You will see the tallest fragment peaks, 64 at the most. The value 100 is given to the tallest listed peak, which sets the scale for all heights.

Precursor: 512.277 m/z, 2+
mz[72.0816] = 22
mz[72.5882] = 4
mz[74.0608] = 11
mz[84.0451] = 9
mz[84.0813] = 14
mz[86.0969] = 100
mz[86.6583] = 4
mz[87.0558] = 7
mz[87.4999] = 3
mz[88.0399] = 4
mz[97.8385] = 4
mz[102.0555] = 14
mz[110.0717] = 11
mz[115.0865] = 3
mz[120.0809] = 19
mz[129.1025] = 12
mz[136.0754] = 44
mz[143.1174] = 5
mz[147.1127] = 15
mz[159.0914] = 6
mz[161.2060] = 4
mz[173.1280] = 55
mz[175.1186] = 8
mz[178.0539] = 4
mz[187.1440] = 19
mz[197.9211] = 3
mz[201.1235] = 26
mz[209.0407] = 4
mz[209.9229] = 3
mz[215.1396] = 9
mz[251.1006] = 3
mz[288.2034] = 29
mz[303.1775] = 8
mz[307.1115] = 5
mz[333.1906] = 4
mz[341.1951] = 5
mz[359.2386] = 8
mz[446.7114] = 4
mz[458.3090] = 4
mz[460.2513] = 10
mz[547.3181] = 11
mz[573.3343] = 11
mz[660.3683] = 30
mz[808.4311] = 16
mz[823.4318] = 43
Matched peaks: y1 = 175.12, y2 = 288.20, y4 = 460.25, y5 = 573.33, y6 = 660.37, y7 = 823.43, b2 = 201.12, a2 = 173.13, internal YS = 251.10, Imm-L/I = 86.10, Imm-D = 88.04, Imm-Y = 136.08
Sequence: SLYSIGDIR [99%]
Monoisotopic mass: 1022.5397 Da
Explained intensity: 57%
Backbone bonds with an ion: 6 of 8
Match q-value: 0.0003
Neutral mass: 1022.539 Da
Residues whose order the peaks leave open: S1-L2, G6-D7

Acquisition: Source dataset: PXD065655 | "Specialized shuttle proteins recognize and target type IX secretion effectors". In terms of species, the sample is from Flavobacterium johnsoniae. Sample conditions: strain: CJ1827 (streptomycin-resistant derivative of ATCC 17061); material: cell lysate; medium: Casitone Yeast Extract (CYE); extract: anti-GFP co-immunoprecipitation after DSSO cross-linking. The protease here was trypsin. Mass spectrometer used: Q Exactive Plus. Peaks come from MaxQuant's processed lists, in which most multiply charged fragments are given as 1+.